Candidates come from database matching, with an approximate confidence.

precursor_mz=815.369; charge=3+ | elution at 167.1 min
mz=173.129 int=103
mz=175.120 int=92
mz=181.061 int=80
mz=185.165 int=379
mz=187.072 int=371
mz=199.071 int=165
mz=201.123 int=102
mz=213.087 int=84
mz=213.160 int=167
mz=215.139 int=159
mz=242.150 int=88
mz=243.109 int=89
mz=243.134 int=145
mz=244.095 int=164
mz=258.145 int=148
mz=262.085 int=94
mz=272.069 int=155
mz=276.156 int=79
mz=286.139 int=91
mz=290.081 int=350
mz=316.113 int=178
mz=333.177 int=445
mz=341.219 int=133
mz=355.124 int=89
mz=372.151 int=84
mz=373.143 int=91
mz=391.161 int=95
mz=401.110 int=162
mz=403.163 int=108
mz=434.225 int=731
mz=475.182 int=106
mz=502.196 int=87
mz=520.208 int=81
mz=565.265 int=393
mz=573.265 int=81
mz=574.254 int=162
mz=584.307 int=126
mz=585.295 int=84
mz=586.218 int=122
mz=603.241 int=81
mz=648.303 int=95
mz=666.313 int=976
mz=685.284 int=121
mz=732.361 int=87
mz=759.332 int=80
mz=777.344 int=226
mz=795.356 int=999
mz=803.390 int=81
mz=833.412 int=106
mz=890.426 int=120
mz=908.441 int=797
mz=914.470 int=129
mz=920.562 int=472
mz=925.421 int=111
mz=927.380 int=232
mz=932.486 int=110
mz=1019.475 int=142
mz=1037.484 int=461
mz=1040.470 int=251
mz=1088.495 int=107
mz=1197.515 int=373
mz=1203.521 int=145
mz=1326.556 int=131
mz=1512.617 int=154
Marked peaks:
mz,ion
276.156,y2
333.177,y3
434.225,y4
565.265,y5
666.313,y6
795.356,y7
908.441,y8
1037.484,y9
1197.515,y10
1326.556,y11
1512.617,y13
213.160,b2
341.219,b3
732.361,b6
833.412,b7
258.145,y2-H2O
648.303,y6-H2O
777.344,y7-H2O
890.426,y8-H2O
1019.475,y9-H2O
914.470,b8-H2O
185.165,a2
173.129,internal-TV-CO
187.072,internal-GE
201.123,internal-TV
215.139,internal-EL-CO
242.150,internal-IQ
243.134,internal-EL
244.095,internal-QN[+0.9840]
262.085,internal-EC[+57.0215]-CO
272.069,internal-EC[+57.0215]-H2O
286.139,internal-VGE
290.081,internal-EC[+57.0215]
316.113,internal-GEE
403.163,internal-C[+57.0215]EL
520.208,internal-QN[+0.9840]EF
Top hit: VIQN[+0.9840]EFTVGEEC[+57.0215]ELETMTGEK
Probability correct: 95%
Modified residues: deamidation on N4 and carbamidomethylation on C12
Elemental formula: C102H162N24O41S2
Calculated monoisotopic mass: 2443.0771 Da
Explained intensity: 72%
Species: Homo sapiens
Precursor neutral mass: 2443.085 Da
Order taken from the database: V1-I2, N4-F6, G9-E10, E20-K21

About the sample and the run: Source organism: Homo sapiens. Experimental condition: material: colon mucosa biopsy (sigmoid); clinical group: healthy control; method: nanoLC C18, Q Exactive Plus, positive DDA, label-free. The proteins had been digested by trypsin. Tandem mass spectra were obtained by HCD.